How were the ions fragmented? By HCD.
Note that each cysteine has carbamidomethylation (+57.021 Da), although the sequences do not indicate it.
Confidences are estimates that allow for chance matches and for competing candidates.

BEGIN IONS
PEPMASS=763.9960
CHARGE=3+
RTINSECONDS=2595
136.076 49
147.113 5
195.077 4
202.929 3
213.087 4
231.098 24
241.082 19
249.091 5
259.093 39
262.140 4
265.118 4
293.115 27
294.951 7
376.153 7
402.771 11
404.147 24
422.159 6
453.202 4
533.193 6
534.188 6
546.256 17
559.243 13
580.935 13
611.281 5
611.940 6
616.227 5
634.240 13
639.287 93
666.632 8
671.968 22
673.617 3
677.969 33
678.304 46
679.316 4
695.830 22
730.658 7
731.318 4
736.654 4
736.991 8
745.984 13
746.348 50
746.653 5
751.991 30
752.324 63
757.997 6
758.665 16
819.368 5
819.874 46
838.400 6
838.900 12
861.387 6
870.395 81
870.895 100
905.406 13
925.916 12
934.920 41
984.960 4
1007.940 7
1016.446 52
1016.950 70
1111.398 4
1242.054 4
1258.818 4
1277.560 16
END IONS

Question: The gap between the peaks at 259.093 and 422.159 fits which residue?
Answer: Here the gap is 163.066, a match for tyrosine (Y) with its residue mass of 163.063.

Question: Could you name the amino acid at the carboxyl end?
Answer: Lysine (K)

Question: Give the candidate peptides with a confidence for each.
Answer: EEYETM[Oxidation]TIGESVHDDLYDK
How sure: 99%

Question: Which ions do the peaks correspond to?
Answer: y1 at 147.113 | y2 at 262.140 | y7 at 905.406 | y7^2 at 453.202 | y9^2 at 546.256 | y11 at 1277.560 | y11^2 at 639.287 | y12^2 at 695.830 | y13^2 at 746.348 | y14^2 at 819.874 | y15^2 at 870.395 | y16^2 at 934.920 | y17^2 at 1016.446 | y17^3 at 677.969 | b2 at 259.093 | b3 at 422.159 | y15-CH4SO^2 at 838.400 | y15-H2O^2 at 861.387 | y16-H2O^2 at 925.916 | y17-NH3^2 at 1007.940 | b2-H2O at 241.082 | b3-H2O at 404.147 | b4-H2O at 533.193 | b5-H2O at 634.240 | a2 at 231.098 | precursor-H2O^3 at 757.997 | int TM[Oxidation] at 249.091 | int EY-CO at 265.118 | int EY at 293.115 | imm(Y) at 136.076 | y17^3 M+1 at 678.304 | y15^2 M+1 at 870.895 | y17^2 M+1 at 1016.950